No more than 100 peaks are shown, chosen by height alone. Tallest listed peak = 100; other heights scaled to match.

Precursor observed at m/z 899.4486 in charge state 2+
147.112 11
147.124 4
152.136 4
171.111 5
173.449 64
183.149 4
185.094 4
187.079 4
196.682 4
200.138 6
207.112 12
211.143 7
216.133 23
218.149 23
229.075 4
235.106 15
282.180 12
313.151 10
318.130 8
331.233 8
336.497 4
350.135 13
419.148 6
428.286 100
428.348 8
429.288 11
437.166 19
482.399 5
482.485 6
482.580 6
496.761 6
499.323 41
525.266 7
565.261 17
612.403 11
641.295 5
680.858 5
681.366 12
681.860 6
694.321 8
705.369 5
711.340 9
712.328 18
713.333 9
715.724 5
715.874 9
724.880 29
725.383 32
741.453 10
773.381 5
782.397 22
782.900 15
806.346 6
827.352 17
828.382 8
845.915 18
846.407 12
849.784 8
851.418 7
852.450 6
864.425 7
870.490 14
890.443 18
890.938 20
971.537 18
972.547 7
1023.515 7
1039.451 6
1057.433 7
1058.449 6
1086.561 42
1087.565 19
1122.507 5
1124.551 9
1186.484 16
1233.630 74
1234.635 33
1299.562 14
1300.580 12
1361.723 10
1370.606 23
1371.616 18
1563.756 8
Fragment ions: [(147.112, "y1 +K"), (218.149, "y2 +A"), (331.233, "y3 +L"), (428.286, "y4 +P"), (499.323, "y5 +A"), (612.403, "y6 +I"), (741.453, "y7 +E"), (870.490, "y8 +E"), (971.537, "y9 +T"), (1086.561, "y10 +D"), (1233.630, "y11 +F"), (1361.723, "y12 +K"), (681.366, "y12^2+"), (724.880, "y13^2+ +S"), (782.397, "y14^2+ +D"), (235.106, "b2 +AY"), (350.135, "b3 +D"), (437.166, "b4 +S"), (565.261, "b5 +K"), (712.328, "b6 +F"), (827.352, "b7 +D"), (1057.433, "b9 +TE"), (1186.484, "b10 +E"), (1299.562, "b11 +I"), (1370.606, "b12 +A"), (200.138, "y2-18"), (715.874, "y13-18^2+"), (773.381, "y14-18^2+"), (419.148, "b4-18"), (694.321, "b6-18"), (207.112, "a2"), (890.443, "precursor-18^2+"), (183.149, "int(PL-28)"), (211.143, "int(PL)"), (216.133, "int(SK)"), (282.180, "int(IAP)"), (429.288, "y4 iso1"), (713.333, "b6 iso1"), (725.383, "y13^2+ iso1"), (782.900, "y14^2+ iso1"), (890.938, "precursor-18^2+ iso1"), (972.547, "y9 iso1"), (1087.565, "y10 iso1"), (1234.635, "y11 iso1"), (1371.616, "b12 iso1")]
Best match: AYDSKFDTEEIAPLAK
Est. probability: 99%
Alternatives: none close
Chemical formula: C81H124N18O28 | Calculated mass: 1796.8832 Da | Intensity explained: 73% | Neutral mass: 1796.883 Da

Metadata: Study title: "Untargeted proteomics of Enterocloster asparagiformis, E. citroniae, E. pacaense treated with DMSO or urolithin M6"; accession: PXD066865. The protease here was trypsin. Mass spectrometer used: Orbitrap Fusion.